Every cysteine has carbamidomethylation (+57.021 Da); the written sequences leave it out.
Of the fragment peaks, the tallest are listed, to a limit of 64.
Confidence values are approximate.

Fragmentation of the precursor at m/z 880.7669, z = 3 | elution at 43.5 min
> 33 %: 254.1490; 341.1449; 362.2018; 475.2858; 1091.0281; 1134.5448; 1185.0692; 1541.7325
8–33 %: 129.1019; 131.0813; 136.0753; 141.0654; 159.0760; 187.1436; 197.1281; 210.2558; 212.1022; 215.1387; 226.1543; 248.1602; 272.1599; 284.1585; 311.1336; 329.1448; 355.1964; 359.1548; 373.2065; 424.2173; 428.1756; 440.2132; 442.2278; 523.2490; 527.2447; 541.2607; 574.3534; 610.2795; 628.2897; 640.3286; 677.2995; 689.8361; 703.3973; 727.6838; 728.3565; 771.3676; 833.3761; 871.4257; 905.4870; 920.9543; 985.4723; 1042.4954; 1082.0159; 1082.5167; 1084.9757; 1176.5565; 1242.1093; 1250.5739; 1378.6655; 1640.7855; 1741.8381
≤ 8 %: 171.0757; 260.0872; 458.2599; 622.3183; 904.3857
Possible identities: {"GTITSPNEVTVYKDDDTTEVINTK": "99%"}
Modified residues: none; Theoretical neutral mass: 2639.2814 Da; Error: -1.0 ppm; Bond coverage: 18 of 23; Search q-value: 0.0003; Protein: Dihydrolipoyl dehydrogenase (LOC116287806, A0A6P8H1U8); Observed mass: 2639.279 Da; Order taken from the database: G1-T2, T23-K24
Annotated peaks:
y1-H2O: 129.10
a2: 131.08
immonium Y: 136.08
b2-H2O: 141.07
b2: 159.08
internal-TI-CO: 187.14
internal-TI-H2O: 197.13
internal-PN: 212.10
internal-TI: 215.14
y2: 248.16
b3-H2O: 254.15
b3: 272.16
internal-PNE: 341.14
b4-H2O: 355.20
internal-KDD: 359.15
y3: 362.20
b4: 373.21
internal-SPNE: 428.18
internal-PNEV: 440.21
b5-H2O: 442.23
y4-NH3: 458.26
y4: 475.29
internal-PNEVT: 541.26
y5: 574.35
internal-PNEVTV: 640.33
y12++: 689.84
y6: 703.40
y13++: 771.37
y15++: 871.43
y8: 905.49
y16++: 920.95
y17++: 985.47
y18++: 1042.50
y19-H2O++: 1082.02
y19-H2O++ isotope: 1082.52
y19++: 1091.03
y20++: 1134.54
y21-NH3++: 1176.56
y21++: 1185.07
y11: 1250.57
y12: 1378.67
y13: 1541.73
y14: 1640.79
y15: 1741.84

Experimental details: Origin (species): Actinia fragacea. The sample: extract: SDT buffer protein extract, trypsin digest. Peptides were produced with trypsin as the protease. The mass spectrometer was Q Exactive HF.